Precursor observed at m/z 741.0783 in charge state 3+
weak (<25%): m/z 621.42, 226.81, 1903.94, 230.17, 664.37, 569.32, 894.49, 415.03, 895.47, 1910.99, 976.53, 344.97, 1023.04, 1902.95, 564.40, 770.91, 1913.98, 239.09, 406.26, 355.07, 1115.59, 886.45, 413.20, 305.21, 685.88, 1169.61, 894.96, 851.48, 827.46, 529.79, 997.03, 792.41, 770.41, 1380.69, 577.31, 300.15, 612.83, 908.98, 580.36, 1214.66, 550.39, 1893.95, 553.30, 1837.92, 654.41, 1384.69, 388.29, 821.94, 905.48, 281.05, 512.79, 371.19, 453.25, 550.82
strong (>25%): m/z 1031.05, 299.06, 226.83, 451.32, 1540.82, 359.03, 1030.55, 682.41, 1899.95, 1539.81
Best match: (tmtpro)-TYLPDIVIEAAEEK(tmtpro) plus a sodium ion in place of a proton (+21.982 Da), site not determined (probable, 90%)
Source protein: Putative pilus assembly transmembrane protein (PilQ, Q6MRH2) | Neutral mass: 2220.213 Da
Interpreted peaks: 451.32 (y1); 580.36 (y2); 851.48 (y5); 1115.59 (y7); 1214.66 (y8); 664.37 (y9(2+)); 1539.81 (y11); 770.41 (y11(2+)); 406.26 (b1); 569.32 (b2); 682.41 (b3); 894.49 (b5); 654.41 (a3); 305.21 (tag ion); 770.91 (y11(2+) isotope); 1540.82 (y11 isotope)

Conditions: For digestion, trypsin was used. Acquired on Orbitrap Fusion Lumos.